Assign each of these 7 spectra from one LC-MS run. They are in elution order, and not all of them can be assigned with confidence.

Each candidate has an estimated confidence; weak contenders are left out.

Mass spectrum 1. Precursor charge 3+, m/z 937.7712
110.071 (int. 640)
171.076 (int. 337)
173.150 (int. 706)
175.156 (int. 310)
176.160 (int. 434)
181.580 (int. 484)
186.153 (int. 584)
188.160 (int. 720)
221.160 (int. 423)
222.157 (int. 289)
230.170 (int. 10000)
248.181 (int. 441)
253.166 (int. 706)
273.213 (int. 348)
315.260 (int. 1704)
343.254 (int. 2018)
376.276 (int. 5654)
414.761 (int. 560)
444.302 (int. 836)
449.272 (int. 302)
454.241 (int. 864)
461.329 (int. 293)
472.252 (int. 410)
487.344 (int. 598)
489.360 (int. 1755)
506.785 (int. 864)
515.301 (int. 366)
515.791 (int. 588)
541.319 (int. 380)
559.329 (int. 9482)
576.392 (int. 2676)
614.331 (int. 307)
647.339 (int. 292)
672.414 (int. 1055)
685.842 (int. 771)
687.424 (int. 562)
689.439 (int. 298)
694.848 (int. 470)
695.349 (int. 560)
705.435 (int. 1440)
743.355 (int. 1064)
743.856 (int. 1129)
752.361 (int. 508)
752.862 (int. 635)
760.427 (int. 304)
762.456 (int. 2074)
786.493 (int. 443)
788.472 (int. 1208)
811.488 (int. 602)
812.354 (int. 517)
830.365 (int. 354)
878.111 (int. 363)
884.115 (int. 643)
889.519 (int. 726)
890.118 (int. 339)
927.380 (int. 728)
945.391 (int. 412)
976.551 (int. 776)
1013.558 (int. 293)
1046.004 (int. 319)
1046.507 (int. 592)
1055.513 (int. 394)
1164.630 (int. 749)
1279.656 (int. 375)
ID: [+229.1629]-ITDIRS[+79.9663]DNEDDSTSTM[+15.9949]ESIK[+229.1629]
Match confidence: possible
Not ruled out: [+229.1629]-ITDIRSDNEDDSTS[+79.9663]TM[+15.9949]ESIK[+229.1629] (unlikely); [+229.1629]-ITDIRSDNEDDS[+79.9663]TSTM[+15.9949]ESIK[+229.1629] (unlikely); [+229.1629]-ITDIRSDNEDDST[+79.9663]STM[+15.9949]ESIK[+229.1629] (unlikely)
Peak identities (best match):
110.071 (int. 640) <?>
171.076 (int. 337) <?>
173.150 (int. 706) <?>
175.156 (int. 310) <?>
176.160 (int. 434) <?>
181.580 (int. 484) <?>
186.153 (int. 584) <?>
188.160 (int. 720) <?>
221.160 (int. 423) <?>
222.157 (int. 289) <?>
230.170 (int. 10000) <tag ion>
248.181 (int. 441) <?>
253.166 (int. 706) <?>
273.213 (int. 348) <?>
315.260 (int. 1704) <a1>
343.254 (int. 2018) <b1>
376.276 (int. 5654) <y1>
414.761 (int. 560) <b5^2+>
444.302 (int. 836) <b2>
449.272 (int. 302) <b6-H3PO4^2+>
454.241 (int. 864) <?>
461.329 (int. 293) <?>
472.252 (int. 410) <?>
487.344 (int. 598) <?>
489.360 (int. 1755) <y2>
506.785 (int. 864) <b7-H3PO4^2+>
515.301 (int. 366) <?>
515.791 (int. 588) <?>
541.319 (int. 380) <b3-H2O>
559.329 (int. 9482) <b3>
576.392 (int. 2676) <y3>
614.331 (int. 307) <?>
647.339 (int. 292) <?>
672.414 (int. 1055) <b4>
685.842 (int. 771) <b10-H3PO4^2+>
687.424 (int. 562) <y4-H2O>
689.439 (int. 298) <?>
694.848 (int. 470) <?>
695.349 (int. 560) <?>
705.435 (int. 1440) <y4>
743.355 (int. 1064) <b11-H3PO4^2+>
743.856 (int. 1129) <b11-H3PO4^2+ iso1>
752.361 (int. 508) <?>
752.862 (int. 635) <?>
760.427 (int. 304) <?>
762.456 (int. 2074) <?>
786.493 (int. 443) <?>
788.472 (int. 1208) <y5-CH4SO>
811.488 (int. 602) <b5-NH3>
812.354 (int. 517) <?>
830.365 (int. 354) <?>
878.111 (int. 363) <?>
884.115 (int. 643) <?>
889.519 (int. 726) <y6-CH4SO>
890.118 (int. 339) <?>
927.380 (int. 728) <?>
945.391 (int. 412) <?>
976.551 (int. 776) <y7-CH4SO>
1013.558 (int. 293) <?>
1046.004 (int. 319) <?>
1046.507 (int. 592) <?>
1055.513 (int. 394) <?>
1164.630 (int. 749) <y9-CH4SO>
1279.656 (int. 375) <y10-CH4SO>

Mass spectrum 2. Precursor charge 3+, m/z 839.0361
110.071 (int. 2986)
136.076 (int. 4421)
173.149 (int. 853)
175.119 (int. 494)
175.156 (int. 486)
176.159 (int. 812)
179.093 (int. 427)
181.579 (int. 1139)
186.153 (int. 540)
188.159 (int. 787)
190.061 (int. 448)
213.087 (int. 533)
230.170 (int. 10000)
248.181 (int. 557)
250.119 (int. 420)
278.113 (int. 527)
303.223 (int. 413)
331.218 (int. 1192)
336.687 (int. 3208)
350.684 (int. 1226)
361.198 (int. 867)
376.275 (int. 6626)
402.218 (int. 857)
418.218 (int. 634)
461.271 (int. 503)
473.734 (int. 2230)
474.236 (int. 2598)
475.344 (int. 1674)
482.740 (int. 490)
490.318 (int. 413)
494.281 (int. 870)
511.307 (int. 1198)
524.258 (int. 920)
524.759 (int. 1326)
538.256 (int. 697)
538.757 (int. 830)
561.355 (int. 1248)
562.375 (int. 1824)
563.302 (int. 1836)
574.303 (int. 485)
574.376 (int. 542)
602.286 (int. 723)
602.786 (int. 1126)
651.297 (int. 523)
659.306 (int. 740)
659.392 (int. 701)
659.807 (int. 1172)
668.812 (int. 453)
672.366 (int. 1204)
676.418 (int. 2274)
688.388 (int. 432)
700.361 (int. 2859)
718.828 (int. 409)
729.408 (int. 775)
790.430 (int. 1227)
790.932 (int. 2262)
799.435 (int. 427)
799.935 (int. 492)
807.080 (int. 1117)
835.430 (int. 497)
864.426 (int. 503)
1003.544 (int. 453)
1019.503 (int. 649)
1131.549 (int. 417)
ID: [+229.1629]-TYS[+79.9663]HYTEQNYY[+79.9663]NSVK[+229.1629]
Match confidence: possible
Not ruled out: [+229.1629]-TYS[+79.9663]HYTEQNY[+79.9663]YNSVK[+229.1629] (possible)
Peak identities (best match):
110.071 (int. 2986) <imm. H>
136.076 (int. 4421) <imm. Y>
173.149 (int. 853) <?>
175.119 (int. 494) <?>
175.156 (int. 486) <?>
176.159 (int. 812) <?>
179.093 (int. 427) <?>
181.579 (int. 1139) <?>
186.153 (int. 540) <?>
188.159 (int. 787) <?>
190.061 (int. 448) <?>
213.087 (int. 533) <?>
230.170 (int. 10000) <tag ion>
248.181 (int. 557) <?>
250.119 (int. 420) <?>
278.113 (int. 527) <?>
303.223 (int. 413) <a1>
331.218 (int. 1192) <b1>
336.687 (int. 3208) <?>
350.684 (int. 1226) <b4-H3PO4^2+>
361.198 (int. 867) <?>
376.275 (int. 6626) <y1>
402.218 (int. 857) <?>
418.218 (int. 634) <?>
461.271 (int. 503) <?>
473.734 (int. 2230) <?>
474.236 (int. 2598) <?>
475.344 (int. 1674) <y2>
482.740 (int. 490) <b6-H3PO4^2+>
490.318 (int. 413) <?>
494.281 (int. 870) <b2>
511.307 (int. 1198) <?>
524.258 (int. 920) <?>
524.759 (int. 1326) <?>
538.256 (int. 697) <?>
538.757 (int. 830) <?>
561.355 (int. 1248) <?>
562.375 (int. 1824) <y3>
563.302 (int. 1836) <b3-H3PO4>
574.303 (int. 485) <?>
574.376 (int. 542) <?>
602.286 (int. 723) <?>
602.786 (int. 1126) <?>
651.297 (int. 523) <?>
659.306 (int. 740) <?>
659.392 (int. 701) <y4-NH3>
659.807 (int. 1172) <?>
668.812 (int. 453) <?>
672.366 (int. 1204) <?>
676.418 (int. 2274) <y4>
688.388 (int. 432) <?>
700.361 (int. 2859) <b4-H3PO4>
718.828 (int. 409) <?>
729.408 (int. 775) <?>
790.430 (int. 1227) <?>
790.932 (int. 2262) <?>
799.435 (int. 427) <?>
799.935 (int. 492) <?>
807.080 (int. 1117) <?>
835.430 (int. 497) <?>
864.426 (int. 503) <?>
1003.544 (int. 453) <?>
1019.503 (int. 649) <?>
1131.549 (int. 417) <?>

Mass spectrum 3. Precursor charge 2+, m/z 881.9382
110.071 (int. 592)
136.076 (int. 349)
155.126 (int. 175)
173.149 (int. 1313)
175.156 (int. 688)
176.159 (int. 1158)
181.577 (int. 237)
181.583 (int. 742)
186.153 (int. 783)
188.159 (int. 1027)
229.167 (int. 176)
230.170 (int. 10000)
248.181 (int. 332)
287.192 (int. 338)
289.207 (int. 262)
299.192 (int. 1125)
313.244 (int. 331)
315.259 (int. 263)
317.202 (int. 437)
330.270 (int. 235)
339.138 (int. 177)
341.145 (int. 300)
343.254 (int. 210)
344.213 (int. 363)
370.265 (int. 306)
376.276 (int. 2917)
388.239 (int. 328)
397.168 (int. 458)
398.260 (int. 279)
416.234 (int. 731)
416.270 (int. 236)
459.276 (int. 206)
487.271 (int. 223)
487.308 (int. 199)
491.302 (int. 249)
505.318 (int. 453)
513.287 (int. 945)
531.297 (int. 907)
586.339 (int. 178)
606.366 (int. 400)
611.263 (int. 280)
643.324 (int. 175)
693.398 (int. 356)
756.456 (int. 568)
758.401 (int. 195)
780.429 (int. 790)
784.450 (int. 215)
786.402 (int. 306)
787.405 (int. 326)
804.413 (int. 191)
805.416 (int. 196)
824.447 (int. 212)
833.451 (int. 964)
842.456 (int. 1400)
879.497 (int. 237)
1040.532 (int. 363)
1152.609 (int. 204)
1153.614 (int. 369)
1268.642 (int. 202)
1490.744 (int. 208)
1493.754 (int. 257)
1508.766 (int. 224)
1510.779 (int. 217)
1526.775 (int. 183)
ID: [+229.1629]-S[+79.9663]VDLC[+57.0215]VSSTEK[+229.1629]
Match confidence: confident
Peak identities:
110.071 (int. 592) <?>
136.076 (int. 349) <?>
155.126 (int. 175) <?>
173.149 (int. 1313) <?>
175.156 (int. 688) <?>
176.159 (int. 1158) <?>
181.577 (int. 237) <?>
181.583 (int. 742) <?>
186.153 (int. 783) <?>
188.159 (int. 1027) <?>
229.167 (int. 176) <?>
230.170 (int. 10000) <tag ion>
248.181 (int. 332) <?>
287.192 (int. 338) <?>
289.207 (int. 262) <?>
299.192 (int. 1125) <?>
313.244 (int. 331) <?>
315.259 (int. 263) <?>
317.202 (int. 437) <?>
330.270 (int. 235) <?>
339.138 (int. 177) <?>
341.145 (int. 300) <?>
343.254 (int. 210) <?>
344.213 (int. 363) <?>
370.265 (int. 306) <?>
376.276 (int. 2917) <y1>
388.239 (int. 328) <?>
397.168 (int. 458) <b1>
398.260 (int. 279) <b2-H3PO4>
416.234 (int. 731) <?>
416.270 (int. 236) <?>
459.276 (int. 206) <?>
487.271 (int. 223) <?>
487.308 (int. 199) <y2-H2O>
491.302 (int. 249) <?>
505.318 (int. 453) <y2>
513.287 (int. 945) <b3-H3PO4>
531.297 (int. 907) <?>
586.339 (int. 178) <?>
606.366 (int. 400) <y3>
611.263 (int. 280) <b3>
643.324 (int. 175) <?>
693.398 (int. 356) <y4>
756.456 (int. 568) <?>
758.401 (int. 195) <?>
780.429 (int. 790) <y5>
784.450 (int. 215) <?>
786.402 (int. 306) <b5-H3PO4>
787.405 (int. 326) <?>
804.413 (int. 191) <?>
805.416 (int. 196) <?>
824.447 (int. 212) <?>
833.451 (int. 964) <?>
842.456 (int. 1400) <?>
879.497 (int. 237) <y6>
1040.532 (int. 363) <?>
1152.609 (int. 204) <y8>
1153.614 (int. 369) <?>
1268.642 (int. 202) <?>
1490.744 (int. 208) <?>
1493.754 (int. 257) <?>
1508.766 (int. 224) <?>
1510.779 (int. 217) <?>
1526.775 (int. 183) <?>

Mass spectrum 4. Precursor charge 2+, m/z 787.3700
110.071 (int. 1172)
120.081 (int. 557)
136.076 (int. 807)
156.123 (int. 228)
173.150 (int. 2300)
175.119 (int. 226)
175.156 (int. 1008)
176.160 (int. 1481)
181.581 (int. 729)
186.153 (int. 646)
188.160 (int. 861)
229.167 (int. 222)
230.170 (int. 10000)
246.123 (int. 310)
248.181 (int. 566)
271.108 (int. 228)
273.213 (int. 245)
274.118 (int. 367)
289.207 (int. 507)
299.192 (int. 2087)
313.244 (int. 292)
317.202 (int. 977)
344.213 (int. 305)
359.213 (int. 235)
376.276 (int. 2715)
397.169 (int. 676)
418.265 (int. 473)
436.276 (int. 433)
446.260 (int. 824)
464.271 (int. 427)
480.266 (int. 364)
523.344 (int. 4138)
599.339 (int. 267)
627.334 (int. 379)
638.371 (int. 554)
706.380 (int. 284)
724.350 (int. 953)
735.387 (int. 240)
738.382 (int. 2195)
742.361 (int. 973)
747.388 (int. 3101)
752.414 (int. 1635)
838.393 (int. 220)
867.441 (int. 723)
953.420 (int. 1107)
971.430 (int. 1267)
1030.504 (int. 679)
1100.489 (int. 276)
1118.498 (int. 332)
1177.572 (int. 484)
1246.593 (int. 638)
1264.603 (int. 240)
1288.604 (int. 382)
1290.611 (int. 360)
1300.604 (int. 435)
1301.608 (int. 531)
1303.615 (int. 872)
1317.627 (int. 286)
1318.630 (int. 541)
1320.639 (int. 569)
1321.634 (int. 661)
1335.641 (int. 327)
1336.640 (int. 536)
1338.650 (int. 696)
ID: [+229.1629]-S[+79.9663]FYDNDFK[+229.1629]
Match confidence: confident
Peak identities:
110.071 (int. 1172) <?>
120.081 (int. 557) <imm. F>
136.076 (int. 807) <imm. Y>
156.123 (int. 228) <?>
173.150 (int. 2300) <?>
175.119 (int. 226) <?>
175.156 (int. 1008) <?>
176.160 (int. 1481) <?>
181.581 (int. 729) <?>
186.153 (int. 646) <?>
188.160 (int. 861) <?>
229.167 (int. 222) <?>
230.170 (int. 10000) <tag ion>
246.123 (int. 310) <?>
248.181 (int. 566) <?>
271.108 (int. 228) <?>
273.213 (int. 245) <?>
274.118 (int. 367) <?>
289.207 (int. 507) <?>
299.192 (int. 2087) <?>
313.244 (int. 292) <?>
317.202 (int. 977) <?>
344.213 (int. 305) <?>
359.213 (int. 235) <?>
376.276 (int. 2715) <y1>
397.169 (int. 676) <b1>
418.265 (int. 473) <?>
436.276 (int. 433) <?>
446.260 (int. 824) <b2-H3PO4>
464.271 (int. 427) <?>
480.266 (int. 364) <?>
523.344 (int. 4138) <y2>
599.339 (int. 267) <?>
627.334 (int. 379) <?>
638.371 (int. 554) <y3>
706.380 (int. 284) <?>
724.350 (int. 953) <b4-H3PO4>
735.387 (int. 240) <y4-NH3>
738.382 (int. 2195) <p-H3PO4^2+>
742.361 (int. 973) <?>
747.388 (int. 3101) <?>
752.414 (int. 1635) <y4>
838.393 (int. 220) <b5-H3PO4>
867.441 (int. 723) <y5>
953.420 (int. 1107) <b6-H3PO4>
971.430 (int. 1267) <?>
1030.504 (int. 679) <y6>
1100.489 (int. 276) <b7-H3PO4>
1118.498 (int. 332) <?>
1177.572 (int. 484) <y7>
1246.593 (int. 638) <?>
1264.603 (int. 240) <?>
1288.604 (int. 382) <?>
1290.611 (int. 360) <?>
1300.604 (int. 435) <?>
1301.608 (int. 531) <?>
1303.615 (int. 872) <?>
1317.627 (int. 286) <?>
1318.630 (int. 541) <?>
1320.639 (int. 569) <?>
1321.634 (int. 661) <?>
1335.641 (int. 327) <?>
1336.640 (int. 536) <?>
1338.650 (int. 696) <?>

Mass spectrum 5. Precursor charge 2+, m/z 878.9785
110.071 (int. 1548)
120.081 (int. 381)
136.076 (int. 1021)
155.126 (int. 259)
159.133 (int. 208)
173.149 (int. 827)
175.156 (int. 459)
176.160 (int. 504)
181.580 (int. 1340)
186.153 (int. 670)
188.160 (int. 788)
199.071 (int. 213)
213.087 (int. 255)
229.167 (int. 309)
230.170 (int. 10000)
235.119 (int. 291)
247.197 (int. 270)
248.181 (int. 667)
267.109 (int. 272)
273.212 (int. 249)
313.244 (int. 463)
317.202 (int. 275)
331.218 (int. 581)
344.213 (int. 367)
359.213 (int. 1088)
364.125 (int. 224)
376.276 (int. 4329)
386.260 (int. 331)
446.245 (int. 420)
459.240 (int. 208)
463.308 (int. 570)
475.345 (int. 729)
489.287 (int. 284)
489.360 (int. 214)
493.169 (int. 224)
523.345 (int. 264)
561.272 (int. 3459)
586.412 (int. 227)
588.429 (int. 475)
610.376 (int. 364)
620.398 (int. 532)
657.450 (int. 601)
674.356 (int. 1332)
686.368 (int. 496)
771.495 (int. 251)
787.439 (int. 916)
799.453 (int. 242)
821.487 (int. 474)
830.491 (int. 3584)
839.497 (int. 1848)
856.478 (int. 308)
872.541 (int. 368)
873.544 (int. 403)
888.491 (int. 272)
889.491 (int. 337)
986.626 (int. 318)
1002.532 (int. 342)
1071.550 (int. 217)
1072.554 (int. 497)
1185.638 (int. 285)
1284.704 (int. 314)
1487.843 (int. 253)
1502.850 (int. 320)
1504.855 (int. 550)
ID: [+229.1629]-ESDLLTNS[+79.9663]LVK[+229.1629]
Match confidence: confident
Peak identities:
110.071 (int. 1548) <?>
120.081 (int. 381) <?>
136.076 (int. 1021) <?>
155.126 (int. 259) <?>
159.133 (int. 208) <?>
173.149 (int. 827) <?>
175.156 (int. 459) <?>
176.160 (int. 504) <?>
181.580 (int. 1340) <?>
186.153 (int. 670) <?>
188.160 (int. 788) <?>
199.071 (int. 213) <?>
213.087 (int. 255) <?>
229.167 (int. 309) <?>
230.170 (int. 10000) <tag ion>
235.119 (int. 291) <?>
247.197 (int. 270) <?>
248.181 (int. 667) <?>
267.109 (int. 272) <?>
273.212 (int. 249) <?>
313.244 (int. 463) <?>
317.202 (int. 275) <?>
331.218 (int. 581) <a1>
344.213 (int. 367) <?>
359.213 (int. 1088) <b1>
364.125 (int. 224) <?>
376.276 (int. 4329) <y1>
386.260 (int. 331) <?>
446.245 (int. 420) <b2>
459.240 (int. 208) <?>
463.308 (int. 570) <?>
475.345 (int. 729) <y2>
489.287 (int. 284) <?>
489.360 (int. 214) <?>
493.169 (int. 224) <?>
523.345 (int. 264) <?>
561.272 (int. 3459) <b3>
586.412 (int. 227) <?>
588.429 (int. 475) <y3>
610.376 (int. 364) <?>
620.398 (int. 532) <?>
657.450 (int. 601) <y4-H3PO4>
674.356 (int. 1332) <b4>
686.368 (int. 496) <?>
771.495 (int. 251) <y5-H3PO4>
787.439 (int. 916) <b5>
799.453 (int. 242) <?>
821.487 (int. 474) <?>
830.491 (int. 3584) <?>
839.497 (int. 1848) <?>
856.478 (int. 308) <?>
872.541 (int. 368) <y6-H3PO4>
873.544 (int. 403) <y6-H3PO4 iso1>
888.491 (int. 272) <b6>
889.491 (int. 337) <?>
986.626 (int. 318) <?>
1002.532 (int. 342) <b7>
1071.550 (int. 217) <b8-H3PO4>
1072.554 (int. 497) <?>
1185.638 (int. 285) <?>
1284.704 (int. 314) <?>
1487.843 (int. 253) <?>
1502.850 (int. 320) <?>
1504.855 (int. 550) <?>

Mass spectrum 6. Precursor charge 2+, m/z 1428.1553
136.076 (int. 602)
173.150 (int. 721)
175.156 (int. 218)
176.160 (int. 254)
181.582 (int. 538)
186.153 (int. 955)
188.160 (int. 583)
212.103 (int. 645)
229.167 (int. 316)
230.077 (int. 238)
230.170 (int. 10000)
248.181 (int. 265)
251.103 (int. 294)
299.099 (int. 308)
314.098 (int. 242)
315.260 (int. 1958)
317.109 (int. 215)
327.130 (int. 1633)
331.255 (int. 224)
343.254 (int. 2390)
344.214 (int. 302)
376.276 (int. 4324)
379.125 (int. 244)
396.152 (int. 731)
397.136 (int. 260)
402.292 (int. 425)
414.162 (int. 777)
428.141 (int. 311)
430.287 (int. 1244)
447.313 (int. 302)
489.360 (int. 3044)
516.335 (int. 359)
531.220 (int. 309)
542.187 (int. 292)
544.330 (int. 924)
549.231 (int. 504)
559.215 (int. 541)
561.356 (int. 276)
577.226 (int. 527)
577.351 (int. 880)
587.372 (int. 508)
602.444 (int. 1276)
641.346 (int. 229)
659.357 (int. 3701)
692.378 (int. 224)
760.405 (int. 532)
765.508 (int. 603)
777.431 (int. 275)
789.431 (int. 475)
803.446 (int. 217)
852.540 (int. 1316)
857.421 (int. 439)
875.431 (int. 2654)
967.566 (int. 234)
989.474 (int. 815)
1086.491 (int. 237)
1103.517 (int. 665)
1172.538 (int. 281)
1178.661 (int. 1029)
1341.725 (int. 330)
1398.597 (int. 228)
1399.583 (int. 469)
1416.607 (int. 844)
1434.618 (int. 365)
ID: [+229.1629]-LSNDTDNNS[+79.9663]EDYPNDSYILK[+229.1629]
Match confidence: probable
Peak identities:
136.076 (int. 602) <imm. Y>
173.150 (int. 721) <?>
175.156 (int. 218) <?>
176.160 (int. 254) <?>
181.582 (int. 538) <?>
186.153 (int. 955) <?>
188.160 (int. 583) <?>
212.103 (int. 645) <internal PN>
229.167 (int. 316) <?>
230.077 (int. 238) <internal ND>
230.170 (int. 10000) <tag ion>
248.181 (int. 265) <?>
251.103 (int. 294) <internal SY>
299.099 (int. 308) <internal SND-H2O>
314.098 (int. 242) <?>
315.260 (int. 1958) <a1>
317.109 (int. 215) <internal SND>
327.130 (int. 1633) <internal PND>
331.255 (int. 224) <?>
343.254 (int. 2390) <b1>
344.214 (int. 302) <?>
376.276 (int. 4324) <y1>
379.125 (int. 244) <?>
396.152 (int. 731) <?>
397.136 (int. 260) <?>
402.292 (int. 425) <a2>
414.162 (int. 777) <internal PNDS>
428.141 (int. 311) <?>
430.287 (int. 1244) <b2>
447.313 (int. 302) <?>
489.360 (int. 3044) <y2>
516.335 (int. 359) <a3>
531.220 (int. 309) <?>
542.187 (int. 292) <?>
544.330 (int. 924) <b3>
549.231 (int. 504) <?>
559.215 (int. 541) <?>
561.356 (int. 276) <?>
577.226 (int. 527) <internal PNDSY>
577.351 (int. 880) <?>
587.372 (int. 508) <?>
602.444 (int. 1276) <y3>
641.346 (int. 229) <b4-H2O>
659.357 (int. 3701) <b4>
692.378 (int. 224) <?>
760.405 (int. 532) <b5>
765.508 (int. 603) <y4>
777.431 (int. 275) <?>
789.431 (int. 475) <?>
803.446 (int. 217) <?>
852.540 (int. 1316) <y5>
857.421 (int. 439) <b6-H2O>
875.431 (int. 2654) <b6>
967.566 (int. 234) <y6>
989.474 (int. 815) <b7>
1086.491 (int. 237) <b8-NH3>
1103.517 (int. 665) <b8>
1172.538 (int. 281) <b9-H3PO4>
1178.661 (int. 1029) <y8>
1341.725 (int. 330) <y9>
1398.597 (int. 228) <?>
1399.583 (int. 469) <?>
1416.607 (int. 844) <b11-H3PO4>
1434.618 (int. 365) <?>

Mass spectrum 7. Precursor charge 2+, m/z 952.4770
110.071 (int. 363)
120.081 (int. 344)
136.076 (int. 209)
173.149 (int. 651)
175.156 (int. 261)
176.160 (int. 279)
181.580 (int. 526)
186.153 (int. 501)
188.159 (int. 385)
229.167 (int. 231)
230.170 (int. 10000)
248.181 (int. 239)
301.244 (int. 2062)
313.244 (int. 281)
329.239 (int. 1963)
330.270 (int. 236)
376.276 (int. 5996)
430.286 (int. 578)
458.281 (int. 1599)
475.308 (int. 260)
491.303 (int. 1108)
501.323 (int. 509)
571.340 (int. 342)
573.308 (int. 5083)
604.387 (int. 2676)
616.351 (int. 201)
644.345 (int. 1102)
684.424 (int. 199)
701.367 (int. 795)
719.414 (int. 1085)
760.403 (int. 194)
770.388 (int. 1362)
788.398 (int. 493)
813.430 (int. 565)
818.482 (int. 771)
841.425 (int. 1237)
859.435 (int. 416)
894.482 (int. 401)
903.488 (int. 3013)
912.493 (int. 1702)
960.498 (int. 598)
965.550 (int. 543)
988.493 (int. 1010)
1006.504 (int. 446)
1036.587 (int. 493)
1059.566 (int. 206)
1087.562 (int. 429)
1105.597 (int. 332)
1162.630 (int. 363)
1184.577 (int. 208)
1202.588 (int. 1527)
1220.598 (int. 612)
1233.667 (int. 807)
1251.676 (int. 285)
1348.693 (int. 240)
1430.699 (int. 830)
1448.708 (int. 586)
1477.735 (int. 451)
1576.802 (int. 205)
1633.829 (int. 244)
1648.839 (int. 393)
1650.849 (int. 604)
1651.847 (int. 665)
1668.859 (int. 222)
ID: [+229.1629]-VEDAGS[+79.9663]AFVDLDK[+229.1629]
Match confidence: confident
Peak identities:
110.071 (int. 363) <?>
120.081 (int. 344) <imm. F>
136.076 (int. 209) <?>
173.149 (int. 651) <?>
175.156 (int. 261) <?>
176.160 (int. 279) <?>
181.580 (int. 526) <?>
186.153 (int. 501) <?>
188.159 (int. 385) <?>
229.167 (int. 231) <?>
230.170 (int. 10000) <tag ion>
248.181 (int. 239) <?>
301.244 (int. 2062) <a1>
313.244 (int. 281) <?>
329.239 (int. 1963) <b1>
330.270 (int. 236) <?>
376.276 (int. 5996) <y1>
430.286 (int. 578) <a2>
458.281 (int. 1599) <b2>
475.308 (int. 260) <?>
491.303 (int. 1108) <y2>
501.323 (int. 509) <?>
571.340 (int. 342) <?>
573.308 (int. 5083) <b3>
604.387 (int. 2676) <y3>
616.351 (int. 201) <a4>
644.345 (int. 1102) <b4>
684.424 (int. 199) <?>
701.367 (int. 795) <b5>
719.414 (int. 1085) <y4>
760.403 (int. 194) <?>
770.388 (int. 1362) <b6-H3PO4>
788.398 (int. 493) <?>
813.430 (int. 565) <?>
818.482 (int. 771) <y5>
841.425 (int. 1237) <b7-H3PO4>
859.435 (int. 416) <?>
894.482 (int. 401) <?>
903.488 (int. 3013) <p-H3PO4^2+>
912.493 (int. 1702) <?>
960.498 (int. 598) <?>
965.550 (int. 543) <y6>
988.493 (int. 1010) <b8-H3PO4>
1006.504 (int. 446) <?>
1036.587 (int. 493) <y7>
1059.566 (int. 206) <?>
1087.562 (int. 429) <b9-H3PO4>
1105.597 (int. 332) <?>
1162.630 (int. 363) <y9-H3PO4>
1184.577 (int. 208) <?>
1202.588 (int. 1527) <b10-H3PO4>
1220.598 (int. 612) <?>
1233.667 (int. 807) <y10-H3PO4>
1251.676 (int. 285) <?>
1348.693 (int. 240) <y11-H3PO4>
1430.699 (int. 830) <b12-H3PO4>
1448.708 (int. 586) <?>
1477.735 (int. 451) <y12-H3PO4>
1576.802 (int. 205) <?>
1633.829 (int. 244) <?>
1648.839 (int. 393) <?>
1650.849 (int. 604) <?>
1651.847 (int. 665) <?>
1668.859 (int. 222) <?>

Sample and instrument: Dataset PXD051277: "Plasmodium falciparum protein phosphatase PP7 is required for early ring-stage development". The sample material stems from Plasmodium falciparum 3D7. The sample: strain: 3D7 DiCre PP7-HA:loxP; material: schizonts (saponin-lysed parasite pellet); medium: RPMI 1640 with Albumax II in human erythrocytes; extract: SMOAC phosphopeptide enrichment, basic reversed-phase fractionation; tmt channels: vehicle (DMSO) vs rapamycin-induced PP7 disruption, 5 each; fraction: fraction 4. Protein cleavage by trypsin. Acquisition details: instrument Orbitrap Eclipse, fragmentation HCD.